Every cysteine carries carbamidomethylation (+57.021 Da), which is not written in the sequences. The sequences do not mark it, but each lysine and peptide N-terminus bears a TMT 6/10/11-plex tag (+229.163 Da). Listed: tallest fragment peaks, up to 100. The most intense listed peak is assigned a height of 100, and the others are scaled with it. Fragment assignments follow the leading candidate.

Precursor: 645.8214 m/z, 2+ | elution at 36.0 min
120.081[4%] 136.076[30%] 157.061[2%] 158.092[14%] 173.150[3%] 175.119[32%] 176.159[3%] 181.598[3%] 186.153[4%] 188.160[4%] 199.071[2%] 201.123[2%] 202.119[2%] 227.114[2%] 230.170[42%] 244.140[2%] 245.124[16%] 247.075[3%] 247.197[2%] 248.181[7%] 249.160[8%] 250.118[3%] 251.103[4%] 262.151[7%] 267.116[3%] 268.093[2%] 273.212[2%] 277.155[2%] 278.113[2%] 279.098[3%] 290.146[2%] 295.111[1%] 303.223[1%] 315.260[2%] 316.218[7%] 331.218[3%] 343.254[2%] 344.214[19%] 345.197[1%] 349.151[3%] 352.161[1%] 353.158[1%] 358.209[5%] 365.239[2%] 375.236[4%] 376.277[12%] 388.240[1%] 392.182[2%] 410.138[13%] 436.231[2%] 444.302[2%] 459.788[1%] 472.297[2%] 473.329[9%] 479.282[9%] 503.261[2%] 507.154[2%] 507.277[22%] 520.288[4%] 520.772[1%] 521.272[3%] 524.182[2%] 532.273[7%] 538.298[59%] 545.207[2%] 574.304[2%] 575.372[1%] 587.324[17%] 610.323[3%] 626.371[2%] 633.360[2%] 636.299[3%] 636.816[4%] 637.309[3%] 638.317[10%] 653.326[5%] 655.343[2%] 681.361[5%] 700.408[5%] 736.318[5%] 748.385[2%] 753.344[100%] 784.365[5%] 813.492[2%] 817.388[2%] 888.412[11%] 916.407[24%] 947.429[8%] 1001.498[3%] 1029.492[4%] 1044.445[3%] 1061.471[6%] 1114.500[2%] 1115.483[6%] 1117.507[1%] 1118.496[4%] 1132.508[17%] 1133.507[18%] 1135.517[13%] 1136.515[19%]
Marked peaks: 136.08 is imm. Y, 158.09 is y1-NH3, 175.12 is y1, 201.12 is internal LS, 230.17 is cleaved tag, 244.14 is y2-H2O, 245.12 is y2-NH3, 247.08 is internal MD, 249.16 is internal YL-CO, 251.10 is internal DY-CO, 262.15 is y2, 267.12 is internal YM-CO, 277.16 is internal YL, 279.10 is internal DY, 295.11 is internal YM, 316.22 is a1, 344.21 is b1, 358.21 is y3-NH3, 375.24 is y3, 392.18 is internal DYL, 410.14 is internal YMD, 479.28 is a2, 507.28 is b2, 520.29 is y4-H2O, 521.27 is y4-NH3, 538.30 is y4, 610.32 is a3, 636.30 is y5-NH3, 636.82 is precursor-H2O++, 637.31 is precursor-NH3++, 638.32 is b3, 653.33 is y5, 736.32 is b4-NH3, 753.34 is b4, 784.37 is y6, 888.41 is a5, 916.41 is b5, 947.43 is y7, 1001.50 is a6, 1029.49 is b6
Hits:
1. NYMDYLSR, probability 0.99
Mods: only the fixed ones
Calculated monoisotopic mass: 1289.6277 Da
Precursor mass error: +0.4 ppm
Matched intensity: 67%
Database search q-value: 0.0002
Precursor neutral mass: 1289.628 Da

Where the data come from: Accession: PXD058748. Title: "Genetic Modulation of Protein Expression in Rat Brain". The sample was obtained from Rattus norvegicus. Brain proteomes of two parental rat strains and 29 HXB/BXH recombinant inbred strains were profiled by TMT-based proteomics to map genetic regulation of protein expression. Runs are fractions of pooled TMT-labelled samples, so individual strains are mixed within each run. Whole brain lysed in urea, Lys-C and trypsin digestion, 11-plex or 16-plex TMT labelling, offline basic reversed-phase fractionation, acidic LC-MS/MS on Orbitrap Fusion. Recorded for this sample: material: whole brain. Protein digestion was performed with trypsin. Note that the data were acquired on Orbitrap Fusion with HCD fragmentation.